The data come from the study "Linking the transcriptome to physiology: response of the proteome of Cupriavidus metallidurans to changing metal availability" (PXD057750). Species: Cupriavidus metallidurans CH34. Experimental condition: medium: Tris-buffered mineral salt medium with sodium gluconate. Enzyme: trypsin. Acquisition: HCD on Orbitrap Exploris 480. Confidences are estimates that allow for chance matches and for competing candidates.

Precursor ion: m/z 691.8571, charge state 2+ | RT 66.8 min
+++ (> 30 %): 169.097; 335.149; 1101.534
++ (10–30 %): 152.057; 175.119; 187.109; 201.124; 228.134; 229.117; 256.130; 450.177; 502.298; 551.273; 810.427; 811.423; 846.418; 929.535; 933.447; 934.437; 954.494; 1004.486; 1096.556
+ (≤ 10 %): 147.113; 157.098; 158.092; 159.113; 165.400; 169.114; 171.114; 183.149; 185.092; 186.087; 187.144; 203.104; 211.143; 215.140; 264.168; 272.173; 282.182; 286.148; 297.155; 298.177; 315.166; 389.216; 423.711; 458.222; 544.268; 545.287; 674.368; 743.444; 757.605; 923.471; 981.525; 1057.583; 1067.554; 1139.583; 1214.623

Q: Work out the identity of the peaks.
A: y1 = 175.119, y2 = 335.149, y3 = 450.177, y7 = 846.418, y7^2 = 423.711, y8 = 933.447, y9 = 1004.486, y10 = 1101.534, y10^2 = 551.273, y11 = 1214.623, b2 = 169.097, b3 = 282.182, y1-NH3 = 158.092, y8-H2O^2 = 458.222, b3-H2O = 264.168, int. SP-CO = 157.098, int. PL-CO = 183.149, int. SP = 185.092, int. SL = 201.124, int. PL = 211.143, int. PAS = 256.130, int. PSL = 298.177

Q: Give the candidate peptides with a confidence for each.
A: APLPASPSLVN[+0.9840]C[+57.0215]R (99%)

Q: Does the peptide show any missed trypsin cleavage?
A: The peptide contains none.

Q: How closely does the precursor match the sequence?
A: The calculated m/z comes out at 691.8585, for an error of -2.0 ppm.

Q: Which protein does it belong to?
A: Nicotinate-nucleotide--dimethylbenzimidazole phosphoribosyltransferase (cobT, Q1LJL8), residues 122 to 134.